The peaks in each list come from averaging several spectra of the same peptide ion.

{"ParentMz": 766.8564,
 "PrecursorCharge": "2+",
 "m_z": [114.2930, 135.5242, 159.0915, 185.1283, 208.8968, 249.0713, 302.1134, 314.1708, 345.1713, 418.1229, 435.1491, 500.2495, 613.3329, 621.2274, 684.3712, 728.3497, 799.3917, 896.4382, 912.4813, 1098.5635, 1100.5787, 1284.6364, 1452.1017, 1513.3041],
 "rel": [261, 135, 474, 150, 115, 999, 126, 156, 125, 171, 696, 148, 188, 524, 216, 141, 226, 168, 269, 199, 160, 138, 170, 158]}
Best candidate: ALEWLADIWWDD (secure, 99%)
Formula: C74H97N15O21; Bond coverage: 9 of 11; Residues whose order the peaks leave open: A1-L2
Annotated peaks: y2 = 249.0713, y3 = 435.1491, y4 = 621.2274, b2 = 185.1283, b3 = 314.1708, b4 = 500.2495, b5 = 613.3329, b6 = 684.3712, b7 = 799.3917, b8 = 912.4813, b9 = 1098.5635, b10 = 1284.6364, internal WD = 302.1134, immonium W = 159.0915

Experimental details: Method used for fragmentation: HCD.